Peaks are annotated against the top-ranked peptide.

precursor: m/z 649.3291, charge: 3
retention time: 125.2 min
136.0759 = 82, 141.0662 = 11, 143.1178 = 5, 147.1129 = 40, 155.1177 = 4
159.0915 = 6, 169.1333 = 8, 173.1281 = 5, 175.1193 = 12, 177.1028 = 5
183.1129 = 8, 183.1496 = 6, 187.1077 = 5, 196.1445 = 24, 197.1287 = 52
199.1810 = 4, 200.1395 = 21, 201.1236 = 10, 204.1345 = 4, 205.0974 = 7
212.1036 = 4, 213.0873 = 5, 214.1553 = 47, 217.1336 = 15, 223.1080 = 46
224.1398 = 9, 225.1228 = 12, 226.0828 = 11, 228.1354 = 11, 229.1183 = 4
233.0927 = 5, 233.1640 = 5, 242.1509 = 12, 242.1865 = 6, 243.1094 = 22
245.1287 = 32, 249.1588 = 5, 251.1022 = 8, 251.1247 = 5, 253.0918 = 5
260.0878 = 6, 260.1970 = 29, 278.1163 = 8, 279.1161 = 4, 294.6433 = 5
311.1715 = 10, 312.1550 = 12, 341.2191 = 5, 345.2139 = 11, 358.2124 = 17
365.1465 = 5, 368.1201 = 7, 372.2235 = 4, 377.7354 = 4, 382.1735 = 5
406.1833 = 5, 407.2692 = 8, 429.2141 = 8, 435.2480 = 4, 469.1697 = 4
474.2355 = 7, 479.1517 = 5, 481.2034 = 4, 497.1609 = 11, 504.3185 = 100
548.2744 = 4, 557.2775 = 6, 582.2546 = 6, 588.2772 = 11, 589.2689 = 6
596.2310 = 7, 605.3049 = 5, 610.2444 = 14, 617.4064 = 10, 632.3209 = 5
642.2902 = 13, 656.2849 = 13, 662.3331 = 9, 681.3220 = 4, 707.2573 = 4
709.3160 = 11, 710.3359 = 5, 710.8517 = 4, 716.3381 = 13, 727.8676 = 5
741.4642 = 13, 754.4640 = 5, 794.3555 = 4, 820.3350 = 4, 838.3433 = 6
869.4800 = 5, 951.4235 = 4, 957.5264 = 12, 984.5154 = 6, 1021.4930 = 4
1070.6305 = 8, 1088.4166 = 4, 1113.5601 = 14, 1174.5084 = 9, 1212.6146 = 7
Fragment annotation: 147.1129 (y1) | 260.1970 (y2) | 407.2692 (y3) | 204.1345 (y3++) | 504.3185 (y4) | 617.4064 (y5) | 754.4640 (y6) | 377.7354 (y6++) | 869.4800 (y7) | 435.2480 (y7++) | 984.5154 (y8) | 1113.5601 (y9) | 557.2775 (y9++) | 1212.6146 (y10) | 727.8676 (y12++) | 242.1509 (b2) | 242.1865 (y2-H2O) | 548.2744 (y9-H2O++) | 662.3331 (y11-NH3++) | 224.1398 (b2-H2O) | 225.1228 (b2-NH3) | 311.1715 (b3-H2O) | 312.1550 (b3-NH3) | 474.2355 (b4-H2O) | 588.2772 (b5-H2O) | 589.2689 (b5-NH3) | 716.3381 (b6-H2O) | 1174.5084 (b10-H2O) | 656.2849 (b11-H2O++) | 214.1553 (a2) | 173.1281 (internal LS-CO) | 183.1129 (internal LS-H2O) | 200.1395 (internal QV-CO) | 201.1236 (internal LS) | 217.1336 (internal PF-CO) | 223.1080 (internal SY-CO) | 228.1354 (internal QV) | 229.1183 (internal VE) | 233.0927 (internal SY-H2O) | 243.1094 (internal NQ) | 245.1287 (internal PF) | 251.1022 (internal SY) | 253.0918 (internal DH) | 278.1163 (internal YN) | 358.2124 (internal IPF) | 365.1465 (internal SYN) | 368.1201 (internal DDH) | 481.2034 (internal DDHI) | 497.1609 (internal EDDH) | 136.0759 (immonium Y)
Suggested sequence: QLSYNQVEDDHIPFLK
How sure: secure
Molecular formula: C88H132N22O28; Precursor mass error: +3.8 ppm; Matched intensity: 66%; Cleavages seen: 12 of 15; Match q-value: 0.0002; From protein: Glutaminyl-peptide cyclotransferase (CELE_H27A22.1, G5EBT9); Species: Caenorhabditis elegans; Precursor neutral mass: 1944.965 Da; Residues the ladder does not order: Q1-L2, S3-Y4, N5-Q6

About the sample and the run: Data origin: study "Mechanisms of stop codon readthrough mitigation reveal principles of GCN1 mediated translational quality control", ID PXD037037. Species listed for the study: Caenorhabditis elegans and Homo sapiens. Protease: trypsin. Fragment spectra were generated by HCD and measured on Q Exactive HF.